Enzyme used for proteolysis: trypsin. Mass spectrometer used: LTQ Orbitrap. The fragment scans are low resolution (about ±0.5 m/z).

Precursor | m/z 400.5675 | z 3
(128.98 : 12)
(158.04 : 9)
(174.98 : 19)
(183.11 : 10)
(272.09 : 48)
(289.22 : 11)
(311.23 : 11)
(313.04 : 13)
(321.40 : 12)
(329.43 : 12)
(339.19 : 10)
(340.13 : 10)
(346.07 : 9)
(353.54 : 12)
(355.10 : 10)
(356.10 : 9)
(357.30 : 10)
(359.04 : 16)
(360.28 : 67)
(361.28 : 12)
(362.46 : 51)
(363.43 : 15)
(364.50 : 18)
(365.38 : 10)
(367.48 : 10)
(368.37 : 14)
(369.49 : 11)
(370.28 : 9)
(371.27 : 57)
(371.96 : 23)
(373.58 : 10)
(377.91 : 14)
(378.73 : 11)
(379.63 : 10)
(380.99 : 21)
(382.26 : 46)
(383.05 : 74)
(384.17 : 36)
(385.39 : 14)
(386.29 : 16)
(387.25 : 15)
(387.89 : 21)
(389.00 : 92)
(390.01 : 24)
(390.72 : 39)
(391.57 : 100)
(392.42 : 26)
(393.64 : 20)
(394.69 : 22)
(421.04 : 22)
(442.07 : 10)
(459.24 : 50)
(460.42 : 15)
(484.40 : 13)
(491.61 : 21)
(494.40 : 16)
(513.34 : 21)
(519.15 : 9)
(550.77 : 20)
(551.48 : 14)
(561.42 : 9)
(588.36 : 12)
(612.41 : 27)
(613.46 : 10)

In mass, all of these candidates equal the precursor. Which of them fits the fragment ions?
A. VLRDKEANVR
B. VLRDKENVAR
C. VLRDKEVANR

C = VLRDKEVANR. The counts of b and y ions that match are 12 for A, 11 for B and 14 for C.

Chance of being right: 0.99
Identified fragments: 174.98 y1 | 289.22 y2 | 360.28 y3 | 459.24 y4 | 588.36 y5 | 494.40 y8^2 | 550.77 y9^2 | 484.40 b4 | 612.41 b5 | 371.27 b6^2 | 421.04 b7^2 | 513.34 b9^2 | 361.28 y3 M+1 | 460.42 y4 M+1 | 613.46 b5 M+1